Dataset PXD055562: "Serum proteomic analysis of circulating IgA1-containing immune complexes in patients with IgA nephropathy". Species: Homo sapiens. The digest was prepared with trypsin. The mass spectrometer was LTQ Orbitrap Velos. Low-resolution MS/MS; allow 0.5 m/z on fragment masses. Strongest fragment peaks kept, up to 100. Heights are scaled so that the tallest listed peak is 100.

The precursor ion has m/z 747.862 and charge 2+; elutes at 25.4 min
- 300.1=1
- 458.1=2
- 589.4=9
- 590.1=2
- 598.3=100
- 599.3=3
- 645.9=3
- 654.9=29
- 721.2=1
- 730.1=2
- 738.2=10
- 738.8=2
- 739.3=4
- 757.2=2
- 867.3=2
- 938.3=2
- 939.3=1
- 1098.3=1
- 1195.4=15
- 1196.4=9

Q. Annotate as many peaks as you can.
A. 738.2 (y6), 867.3 (y7 +E), 938.3 (y8 +A), 1195.4 (y11 +PGC), 598.3 (y11^2), 654.9 (y12^2 +L), 300.1 (b3 +SVL), 757.2 (b8), 721.2 (y6-NH3), 589.4 (y11-H2O^2), 738.8 (precursor-H2O^2), 939.3 (y8+i), 1196.4 (y11+i)

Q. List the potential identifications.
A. SVLPGCAEPWNHGK
Estimated confidence: almost certain, 99%
Could also be: none close

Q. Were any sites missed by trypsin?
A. No.